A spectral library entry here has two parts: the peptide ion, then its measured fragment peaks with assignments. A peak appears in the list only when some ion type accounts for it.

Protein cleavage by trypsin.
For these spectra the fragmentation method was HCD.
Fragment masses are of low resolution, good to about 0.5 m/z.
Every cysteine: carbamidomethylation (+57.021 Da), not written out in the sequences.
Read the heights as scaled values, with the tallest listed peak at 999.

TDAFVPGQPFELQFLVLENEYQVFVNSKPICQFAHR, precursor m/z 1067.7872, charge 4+
  '175.13' '110' y1
  '217.01' '300' b2
  '288.10' '727' b3
  '311.99' '102' y2
  '407.17' '329' a4
  '435.14' '349' b4
  '516.16' '91' b5-H2O
  '534.15' '209' b5
  '1011.38' '117' y8-NH3
  '1028.49' '999' y8
  '1029.48' '529' y8 isotope
  '1119.55' '195' y18²⁺ or y27³⁺
  '1156.45' '116' y9
  '1183.49' '137' y19²⁺
  '1240.52' '211' y20²⁺
  '1243.52' '188' y10
  '1244.56' '117' y10 isotope
  '1289.59' '201' y21²⁺
  '1346.60' '118' y22²⁺
  '1357.57' '283' y11
  '1358.59' '229' y11 isotope
  '1420.10' '120' y23²⁺
  '1456.75' '218' y12
  '1457.61' '151' y12 isotope
  '1603.74' '232' y13
Assignment confidence: 0.99

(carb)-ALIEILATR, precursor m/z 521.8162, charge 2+
  '114.97' '183' b1
  '157.06' '119' y1-H2O
  '175.09' '264' y1
  '228.11' '600' b2
  '276.15' '98' y2
  '330.19' '66' y3-NH3
  '341.18' '215' b3
  '347.16' '257' y3
  '460.20' '383' y4
  '461.24' '129' y4 isotope
  '470.14' '98' b4
  '573.33' '426' y5
  '685.31' '75' y6-NH3
  '702.38' '999' y6
  '815.46' '412' y7
  '816.44' '165' y7 isotope
Assignment confidence: 0.90

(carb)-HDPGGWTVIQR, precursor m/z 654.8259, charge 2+
  '153.01' '137' a1
  '159.05' '16' immonium W
  '175.05' '66' y1
  '181.02' '206' b1
  '278.08' '33' b2-H2O
  '279.08' '223' b2-NH3
  '286.11' '34' y2-NH3
  '296.07' '143' b2
  '303.19' '33' y2
  '376.03' '25' b3-NH3
  '399.13' '24' y3-NH3
  '416.20' '50' y3
  '433.13' '64' b4-NH3
  '490.11' '47' b5-NH3
  '515.25' '48' y4
  '598.22' '25' y5-H2O
  '616.33' '112' y5
  '617.29' '25' y5 isotope
  '802.44' '76' y6
  '803.34' '20' y6 isotope
  '859.41' '105' y7
  '860.41' '35' y7 isotope
  '916.42' '195' y8
  '917.46' '67' y8 isotope
  '995.49' '38' y9-H2O
  '996.40' '46' y9-NH3
  '1013.48' '999' y9
  '1014.49' '409' y9 isotope
  '1128.53' '57' y10
Assignment confidence: 0.90